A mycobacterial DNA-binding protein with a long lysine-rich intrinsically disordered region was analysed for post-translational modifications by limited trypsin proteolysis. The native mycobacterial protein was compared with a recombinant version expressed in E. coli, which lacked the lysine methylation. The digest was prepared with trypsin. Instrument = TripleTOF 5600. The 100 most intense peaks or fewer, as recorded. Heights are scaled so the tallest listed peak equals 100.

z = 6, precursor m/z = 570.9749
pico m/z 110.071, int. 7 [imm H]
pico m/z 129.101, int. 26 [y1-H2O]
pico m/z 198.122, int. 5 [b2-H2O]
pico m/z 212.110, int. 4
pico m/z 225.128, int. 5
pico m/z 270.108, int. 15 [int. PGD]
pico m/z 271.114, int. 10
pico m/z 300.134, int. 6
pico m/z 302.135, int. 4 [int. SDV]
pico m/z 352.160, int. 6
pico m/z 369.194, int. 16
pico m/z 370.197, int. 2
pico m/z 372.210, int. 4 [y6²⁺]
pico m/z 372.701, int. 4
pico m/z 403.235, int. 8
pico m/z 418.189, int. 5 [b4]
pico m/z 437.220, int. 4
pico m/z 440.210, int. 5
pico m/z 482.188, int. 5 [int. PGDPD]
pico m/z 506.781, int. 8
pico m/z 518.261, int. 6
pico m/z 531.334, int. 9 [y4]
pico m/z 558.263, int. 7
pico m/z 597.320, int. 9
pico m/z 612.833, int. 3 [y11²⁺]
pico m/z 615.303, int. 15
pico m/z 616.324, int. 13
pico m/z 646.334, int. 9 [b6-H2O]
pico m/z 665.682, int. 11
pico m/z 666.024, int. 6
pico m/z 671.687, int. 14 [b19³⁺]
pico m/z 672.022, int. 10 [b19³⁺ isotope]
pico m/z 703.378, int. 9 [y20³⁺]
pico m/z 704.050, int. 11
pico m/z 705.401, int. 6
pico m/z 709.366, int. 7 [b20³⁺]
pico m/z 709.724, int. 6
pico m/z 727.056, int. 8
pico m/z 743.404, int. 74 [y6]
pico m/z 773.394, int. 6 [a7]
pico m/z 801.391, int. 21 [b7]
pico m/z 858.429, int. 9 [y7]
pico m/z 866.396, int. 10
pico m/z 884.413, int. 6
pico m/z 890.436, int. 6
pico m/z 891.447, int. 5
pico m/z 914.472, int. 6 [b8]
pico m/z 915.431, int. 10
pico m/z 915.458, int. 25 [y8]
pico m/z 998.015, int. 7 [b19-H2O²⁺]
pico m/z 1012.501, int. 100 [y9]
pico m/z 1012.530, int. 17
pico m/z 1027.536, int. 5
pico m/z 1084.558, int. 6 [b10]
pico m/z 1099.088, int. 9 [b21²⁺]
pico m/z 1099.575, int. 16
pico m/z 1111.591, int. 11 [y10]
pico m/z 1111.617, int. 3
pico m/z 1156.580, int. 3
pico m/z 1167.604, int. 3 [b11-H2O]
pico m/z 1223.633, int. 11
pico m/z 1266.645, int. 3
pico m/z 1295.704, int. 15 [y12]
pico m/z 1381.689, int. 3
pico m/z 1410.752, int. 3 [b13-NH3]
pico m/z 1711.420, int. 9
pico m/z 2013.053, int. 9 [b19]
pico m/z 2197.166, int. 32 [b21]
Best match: SKSDVFHLGLTKNDLQGATLAIVPGDPDRVEK (very likely)
Modifications: none; Calculated monoisotopic mass: 3419.8049 Da; Mass error: +0.3 ppm; Share of listed intensity explained: 63%; Cleavages seen: 14 of 31; Source protein: Uridine phosphorylase (udp, P12758)